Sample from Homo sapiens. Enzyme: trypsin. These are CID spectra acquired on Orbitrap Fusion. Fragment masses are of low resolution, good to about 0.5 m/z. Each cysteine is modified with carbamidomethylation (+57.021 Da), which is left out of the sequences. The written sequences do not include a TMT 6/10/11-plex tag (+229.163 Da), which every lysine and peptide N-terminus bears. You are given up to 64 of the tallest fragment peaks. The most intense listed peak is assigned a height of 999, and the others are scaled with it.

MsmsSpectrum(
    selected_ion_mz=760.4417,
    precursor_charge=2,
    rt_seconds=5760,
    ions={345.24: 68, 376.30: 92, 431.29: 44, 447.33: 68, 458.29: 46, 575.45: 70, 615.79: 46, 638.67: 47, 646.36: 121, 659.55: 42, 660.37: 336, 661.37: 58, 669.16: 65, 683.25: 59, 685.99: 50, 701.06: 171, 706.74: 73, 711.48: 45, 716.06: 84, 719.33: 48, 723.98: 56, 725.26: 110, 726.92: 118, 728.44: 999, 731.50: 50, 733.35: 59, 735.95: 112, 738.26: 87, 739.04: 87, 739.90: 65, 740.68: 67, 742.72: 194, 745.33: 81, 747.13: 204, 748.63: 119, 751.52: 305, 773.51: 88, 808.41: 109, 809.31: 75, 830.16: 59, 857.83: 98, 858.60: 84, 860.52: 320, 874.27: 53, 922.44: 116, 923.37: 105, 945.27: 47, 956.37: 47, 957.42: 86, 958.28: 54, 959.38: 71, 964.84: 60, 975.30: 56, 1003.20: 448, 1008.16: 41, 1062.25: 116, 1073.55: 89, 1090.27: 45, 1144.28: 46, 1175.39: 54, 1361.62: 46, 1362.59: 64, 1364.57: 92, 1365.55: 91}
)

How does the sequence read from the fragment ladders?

Precursor m/z = 760.4417, charge = 2+, neutral mass = 1518.869 Da.

With water plus a proton (19.018) as the starting point, the y ladder from the C-terminus reads:
y1 376.30: +357.28 = K(+229.16)
y2 447.33: +71.03 = A
y3 575.45: +128.12 = Q
y4 646.36: +70.91 = A
y6 860.52: +214.16 = a gap that may be D + V, or L/I + T (this step gives no order)
From the final y ion to the full peptide (MH+): 659.36 = residues left unassigned

The b ions, taken from the N-terminus, build up from a proton (1.007):
b1 345.24: +344.23 = D with the terminal +229.16
b2 458.29: +113.05 = L/I
b4 660.37: +202.08 = a gap that may be A + M, or D + S, or T + T (this step gives no order)
b5 773.51: +113.14 = L/I
b? 1073.55: +300.04 = a gap that may be H + Y, or N + W (this step gives no order)
Gap from the last b ion to MH+ - H2O: 428.32 = a gap that may be A + K(+229.16) (this step gives no order)

Between the cleavages of b 773.51 and y 646.36, by the precursor mass: 101.01 = T

These singly charged ions give only part of the sequence: DL<202.08>LTAQAK. Mass does not tell L from I, so L stands for either.

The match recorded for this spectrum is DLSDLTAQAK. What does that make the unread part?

202.08 Da is SD, whose residues add up to 202.059.
Its calculated mass is 1518.866 Da, and the precursor gives 1518.869.

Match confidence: 99%
Assigned peaks:
345.24,b1
376.30,y1
447.33,y2
458.29,b2
575.45,y3
646.36,y4
660.37,b4
661.37,b4 isotope
751.52,precursor-H2O++
773.51,b5
860.52,y6
1073.55,b8